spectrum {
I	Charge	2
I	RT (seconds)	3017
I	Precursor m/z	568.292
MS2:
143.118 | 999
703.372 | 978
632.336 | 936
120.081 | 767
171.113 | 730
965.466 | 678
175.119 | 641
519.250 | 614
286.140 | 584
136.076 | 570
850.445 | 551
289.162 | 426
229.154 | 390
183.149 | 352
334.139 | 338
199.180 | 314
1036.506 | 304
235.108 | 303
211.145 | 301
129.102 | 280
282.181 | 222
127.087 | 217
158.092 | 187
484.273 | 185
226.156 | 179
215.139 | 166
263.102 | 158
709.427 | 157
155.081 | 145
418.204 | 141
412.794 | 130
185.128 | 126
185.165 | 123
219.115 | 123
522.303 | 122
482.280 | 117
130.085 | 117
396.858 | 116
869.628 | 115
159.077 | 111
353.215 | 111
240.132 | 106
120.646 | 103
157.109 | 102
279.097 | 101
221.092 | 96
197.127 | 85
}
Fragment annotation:
y1	175.119
y3	289.162
y4	418.204
y5	519.250
y6	632.336
y7	703.372
y8	850.445
y9	965.466
y10	1036.506
b2	171.113
b3	286.140
y1-H2O	157.109
y1-NH3	158.092
a2	143.118
int. AL	185.128
int. LT-H2O	197.127
int. LT	215.139
int. FA	219.115
int. DF-CO	235.108
int. DF	263.102
int. ADF	334.139
imm(F)	120.081
ID: VADFALTEGGR
Confidence: high
Also possible: none close
Molecular formula: C49H78N14O17 | Monoisotopic mass: 1134.5669 Da | Cleavages seen: 9 of 10 | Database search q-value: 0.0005 | Protein match: Uncharacterized protein (PTSG_03573, F2U5Z9) | Organism: Salpingoeca rosetta | Precursor neutral mass: 1134.569 Da

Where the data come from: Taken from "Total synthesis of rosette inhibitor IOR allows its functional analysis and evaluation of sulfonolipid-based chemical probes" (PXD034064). Digestion enzyme: trypsin.